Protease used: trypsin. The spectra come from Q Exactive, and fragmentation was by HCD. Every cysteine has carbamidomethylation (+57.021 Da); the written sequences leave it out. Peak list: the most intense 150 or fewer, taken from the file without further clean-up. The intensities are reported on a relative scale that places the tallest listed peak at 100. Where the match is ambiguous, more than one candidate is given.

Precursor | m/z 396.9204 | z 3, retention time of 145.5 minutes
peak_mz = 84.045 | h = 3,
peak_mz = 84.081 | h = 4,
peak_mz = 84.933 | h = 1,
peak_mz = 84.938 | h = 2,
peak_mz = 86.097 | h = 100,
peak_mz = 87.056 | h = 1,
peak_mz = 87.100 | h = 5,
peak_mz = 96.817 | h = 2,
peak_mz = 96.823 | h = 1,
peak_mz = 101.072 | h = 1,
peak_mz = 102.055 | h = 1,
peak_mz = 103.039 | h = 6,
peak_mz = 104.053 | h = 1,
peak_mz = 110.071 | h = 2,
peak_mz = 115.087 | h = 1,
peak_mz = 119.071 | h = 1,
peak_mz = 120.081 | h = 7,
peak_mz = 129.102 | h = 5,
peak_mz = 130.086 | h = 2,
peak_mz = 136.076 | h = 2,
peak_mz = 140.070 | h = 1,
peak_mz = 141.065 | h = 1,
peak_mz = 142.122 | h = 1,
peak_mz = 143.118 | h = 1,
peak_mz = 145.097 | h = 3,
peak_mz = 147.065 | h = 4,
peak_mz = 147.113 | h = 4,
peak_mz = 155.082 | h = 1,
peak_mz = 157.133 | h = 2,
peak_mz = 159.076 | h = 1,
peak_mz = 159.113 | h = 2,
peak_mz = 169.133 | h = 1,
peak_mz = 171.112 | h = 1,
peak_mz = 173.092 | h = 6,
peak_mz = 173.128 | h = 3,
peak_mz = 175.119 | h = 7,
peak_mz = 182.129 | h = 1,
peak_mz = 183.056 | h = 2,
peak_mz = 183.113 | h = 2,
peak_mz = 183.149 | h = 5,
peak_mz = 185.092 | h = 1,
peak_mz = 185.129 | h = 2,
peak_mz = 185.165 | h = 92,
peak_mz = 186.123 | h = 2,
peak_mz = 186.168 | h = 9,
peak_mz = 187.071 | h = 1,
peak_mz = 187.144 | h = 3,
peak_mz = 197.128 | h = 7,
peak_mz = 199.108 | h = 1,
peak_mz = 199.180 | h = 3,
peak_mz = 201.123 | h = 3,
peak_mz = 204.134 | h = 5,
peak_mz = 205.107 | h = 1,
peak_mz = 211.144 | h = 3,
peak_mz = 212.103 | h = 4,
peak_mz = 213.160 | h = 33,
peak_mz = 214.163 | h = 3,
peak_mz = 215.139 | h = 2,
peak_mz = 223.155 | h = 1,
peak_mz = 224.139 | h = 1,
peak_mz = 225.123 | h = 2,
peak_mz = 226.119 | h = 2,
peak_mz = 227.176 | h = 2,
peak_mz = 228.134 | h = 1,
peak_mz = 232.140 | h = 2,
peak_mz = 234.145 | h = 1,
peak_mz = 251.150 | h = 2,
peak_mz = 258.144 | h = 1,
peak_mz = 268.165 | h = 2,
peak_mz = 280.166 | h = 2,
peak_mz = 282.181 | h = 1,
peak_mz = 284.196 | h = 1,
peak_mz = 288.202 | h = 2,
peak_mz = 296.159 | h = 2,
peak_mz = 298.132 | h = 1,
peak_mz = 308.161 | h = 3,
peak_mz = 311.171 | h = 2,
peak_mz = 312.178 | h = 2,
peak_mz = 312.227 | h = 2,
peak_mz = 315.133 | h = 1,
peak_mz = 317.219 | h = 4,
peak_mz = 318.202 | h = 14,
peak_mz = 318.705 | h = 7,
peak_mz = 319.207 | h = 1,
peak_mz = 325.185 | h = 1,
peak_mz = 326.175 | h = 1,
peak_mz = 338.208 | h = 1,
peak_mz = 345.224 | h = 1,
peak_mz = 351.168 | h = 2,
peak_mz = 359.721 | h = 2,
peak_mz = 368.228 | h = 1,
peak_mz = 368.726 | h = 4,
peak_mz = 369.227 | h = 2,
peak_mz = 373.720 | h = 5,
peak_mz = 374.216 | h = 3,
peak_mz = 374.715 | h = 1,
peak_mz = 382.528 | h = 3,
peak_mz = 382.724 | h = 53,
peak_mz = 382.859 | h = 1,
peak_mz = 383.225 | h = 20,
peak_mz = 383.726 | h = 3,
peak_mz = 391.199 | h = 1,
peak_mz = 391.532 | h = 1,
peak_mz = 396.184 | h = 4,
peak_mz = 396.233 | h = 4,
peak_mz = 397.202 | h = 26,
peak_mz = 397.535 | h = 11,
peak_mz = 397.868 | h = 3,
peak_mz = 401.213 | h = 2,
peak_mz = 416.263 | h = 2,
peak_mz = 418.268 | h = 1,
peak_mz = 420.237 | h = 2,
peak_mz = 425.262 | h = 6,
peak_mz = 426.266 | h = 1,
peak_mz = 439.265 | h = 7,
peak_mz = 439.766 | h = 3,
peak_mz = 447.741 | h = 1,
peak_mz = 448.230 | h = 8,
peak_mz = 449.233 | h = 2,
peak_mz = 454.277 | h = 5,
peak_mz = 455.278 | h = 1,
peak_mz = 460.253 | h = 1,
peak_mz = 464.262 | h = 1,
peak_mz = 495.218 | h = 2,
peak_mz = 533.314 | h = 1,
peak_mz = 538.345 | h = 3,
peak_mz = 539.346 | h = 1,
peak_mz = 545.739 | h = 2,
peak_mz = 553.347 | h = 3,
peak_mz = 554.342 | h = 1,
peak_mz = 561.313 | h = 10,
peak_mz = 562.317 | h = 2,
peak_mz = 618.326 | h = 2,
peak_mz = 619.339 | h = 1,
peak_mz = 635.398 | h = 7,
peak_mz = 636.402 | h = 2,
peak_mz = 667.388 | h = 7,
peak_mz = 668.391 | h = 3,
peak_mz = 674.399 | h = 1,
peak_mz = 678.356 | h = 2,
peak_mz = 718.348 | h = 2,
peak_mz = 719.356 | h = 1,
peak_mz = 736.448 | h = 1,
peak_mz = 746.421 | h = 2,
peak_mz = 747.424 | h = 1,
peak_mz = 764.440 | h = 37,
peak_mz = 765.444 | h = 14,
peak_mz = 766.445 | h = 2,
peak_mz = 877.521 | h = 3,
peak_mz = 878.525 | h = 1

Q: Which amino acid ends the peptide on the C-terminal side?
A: K, lysine.

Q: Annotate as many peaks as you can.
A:
- 147.113: y1 +K
- 204.134: y2 +G
- 317.219: y3 +I
- 159.113: y3++
- 454.277: y4 +H
- 553.347: y5 +V
- 667.388: y6 +N
- 764.440: y7 +P
- 382.724: y7++
- 877.521: y8 +L
- 439.265: y8++
- 213.160: b2 +VI
- 312.227: b3 +V
- 129.102: y1-H2O
- 130.086: y1-NH3
- 186.123: y2-H2O
- 185.165: a2
- 143.118: int(IG-CO)
- 171.112: int(IG)
- 183.149: int(LP-CO)
- 211.144: int(LP)
- 212.103: int(PN)
- 223.155: int(HI-CO)
- 251.150: int(HI)
- 311.171: int(PNV)
- 325.185: int(LPN)
- 448.230: int(PNVH)
- 464.262: int(NVHI)
- 561.313: int(PNVHI)
- 84.081: imm K-NH3
- 86.097: imm L/I
- 87.056: imm N
- 110.071: imm H
- 87.100: imm L/I isotope
- 186.168: a2 isotope
- 214.163: b2 isotope
- 383.225: y7++ isotope
- 383.726: y7++ 2nd isotope
- 439.766: y8++ isotope
- 449.233: int(PNVH) isotope
- 455.278: y4 isotope
- 562.317: int(PNVHI) isotope
- 668.391: y6 isotope
- 765.444: y7 isotope
- 766.445: y7 2nd isotope
- 878.525: y8 isotope

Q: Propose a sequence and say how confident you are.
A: VIVLPNVHIGK, 0.99

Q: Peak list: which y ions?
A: y1, y2, y3, y4, y5, y6, y7 and y8.

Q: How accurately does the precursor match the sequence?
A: Compared with the calculated m/z (396.9203), the error amounts to +0.3 ppm.

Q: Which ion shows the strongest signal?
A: The peak at m/z 86.097 belongs to imm L/I, i.e. the immonium ion of leucine or isoleucine.